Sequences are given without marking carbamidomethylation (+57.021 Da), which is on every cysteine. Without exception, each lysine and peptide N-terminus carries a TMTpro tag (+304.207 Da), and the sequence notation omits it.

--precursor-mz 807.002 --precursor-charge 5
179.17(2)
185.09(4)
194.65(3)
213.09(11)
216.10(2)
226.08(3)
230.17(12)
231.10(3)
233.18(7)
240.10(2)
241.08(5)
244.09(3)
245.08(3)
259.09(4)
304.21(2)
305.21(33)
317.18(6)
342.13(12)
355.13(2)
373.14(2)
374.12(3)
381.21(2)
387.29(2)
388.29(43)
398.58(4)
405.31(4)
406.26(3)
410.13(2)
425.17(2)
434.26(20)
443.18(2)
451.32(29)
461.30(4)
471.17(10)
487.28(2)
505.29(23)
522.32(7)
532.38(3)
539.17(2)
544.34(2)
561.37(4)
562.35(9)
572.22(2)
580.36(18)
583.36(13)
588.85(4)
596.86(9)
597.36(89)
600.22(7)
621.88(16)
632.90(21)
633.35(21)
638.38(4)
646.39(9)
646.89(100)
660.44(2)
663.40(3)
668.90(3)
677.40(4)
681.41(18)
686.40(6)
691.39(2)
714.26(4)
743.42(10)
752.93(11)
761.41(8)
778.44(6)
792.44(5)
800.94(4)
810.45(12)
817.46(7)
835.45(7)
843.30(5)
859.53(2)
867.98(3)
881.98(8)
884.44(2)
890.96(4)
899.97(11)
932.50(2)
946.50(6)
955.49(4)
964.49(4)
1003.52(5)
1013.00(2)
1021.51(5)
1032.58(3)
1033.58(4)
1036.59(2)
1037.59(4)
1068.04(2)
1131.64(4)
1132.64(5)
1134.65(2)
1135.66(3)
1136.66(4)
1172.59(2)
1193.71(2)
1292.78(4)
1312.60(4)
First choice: EAQQKVPDEEENEES(+79.97)DNEKETEK
Chance of being right: 0.99
Other candidates: none close
Mods: phosphorylation on S15
Formula: C141[13C]28H273N34[15N]8O67P
Theoretical neutral mass: 4029.9686 Da
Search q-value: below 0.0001
Observed mass: 4029.974 Da
Assigned peaks: 646.89: b6^2, 597.36: b5^2, 305.21: whole tag, 451.32: y1, 505.29: b2, 633.35: b3, 434.26: b1, 580.36: y2, 681.41: y3, 621.88: y5^2, 342.13: int PDE, 810.45: y4, 899.97: y10-H3PO4^2, 752.93: b8^2, 213.09: int PD, 471.17: int PDEE, 743.42: y7^2, 562.35: y2-H2O, 761.41: b4, 881.98: b10^2, 600.22: int PDEEE, 817.46: b9^2, 835.45: y9-H3PO4^2, 686.40: y6^2, 946.50: b11^2, 1021.51: y12-H3PO4^2, 1003.52: b12^2, 792.44: y4-H2O, 241.08: int EE-H2O, 588.85: b5-NH3^2, 638.38: b6-NH3^2, 259.09: int EE, 561.37: int QK, 800.94: y8^2, 964.49: y11-H3PO4^2, 677.40: y6-H2O^2, 185.09: int PD-CO, 714.26: int PDEEEN, 1292.78: b6, 532.38: int KV, 226.08: int EN-H2O, 244.09: int EN, 663.40: y3-H2O, 406.26: a1, 245.08: int DE, 374.12: int DEE, 231.10: int ET, 691.39: int EKE, 884.44: y9^2, 1193.71: b5, 660.44: int QKV, 216.10: int EN-CO, 355.13: int EEN-H2O, 487.28: b2-H2O, 1068.04: b13^2, 373.14: int EEN

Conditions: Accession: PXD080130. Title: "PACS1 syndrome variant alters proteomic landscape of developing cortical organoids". Material from Homo sapiens was analysed. Sample conditions: material: cortical organoids. The proteins had been digested by trypsin. Precursors were fragmented using HCD; instrument: Orbitrap Fusion Lumos.